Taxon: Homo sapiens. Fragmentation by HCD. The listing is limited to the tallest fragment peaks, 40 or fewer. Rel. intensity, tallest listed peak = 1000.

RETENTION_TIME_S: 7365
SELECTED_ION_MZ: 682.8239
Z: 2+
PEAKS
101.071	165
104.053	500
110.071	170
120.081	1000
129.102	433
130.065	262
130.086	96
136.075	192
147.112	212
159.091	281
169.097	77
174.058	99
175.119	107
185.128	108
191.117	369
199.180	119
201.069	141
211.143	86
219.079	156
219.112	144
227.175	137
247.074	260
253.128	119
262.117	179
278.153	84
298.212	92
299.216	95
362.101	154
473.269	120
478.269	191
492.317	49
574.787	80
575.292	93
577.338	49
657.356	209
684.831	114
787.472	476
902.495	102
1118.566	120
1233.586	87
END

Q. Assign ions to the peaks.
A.
- y1 +K, 147.112
- y2 +M, 278.153
- y4 +TV, 478.269
- y5 +V, 577.338
- y7 +PL, 787.472
- y8 +D, 902.495
- y10 +DT, 1118.566
- y11 +D, 1233.586
- b2 +MD, 247.074
- b3 +D, 362.101
- y1-H2O, 129.102
- y1-NH3, 130.086
- a2, 219.079
- M immonium, 104.053

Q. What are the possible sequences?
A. MDDTDPLVTVMK - confident, 99%

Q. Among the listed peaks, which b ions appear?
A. b2 and b3.

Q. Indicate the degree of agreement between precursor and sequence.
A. The theoretical m/z is 682.8254, which gives an error of -2.3 ppm.

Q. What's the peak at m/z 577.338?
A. m/z 577.338 is y5: the last 5 residues (VTVMK), charge 1+.

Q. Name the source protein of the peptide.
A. 26S proteasome regulatory subunit 4 (PSMC1, P62191), residues 164 to 175.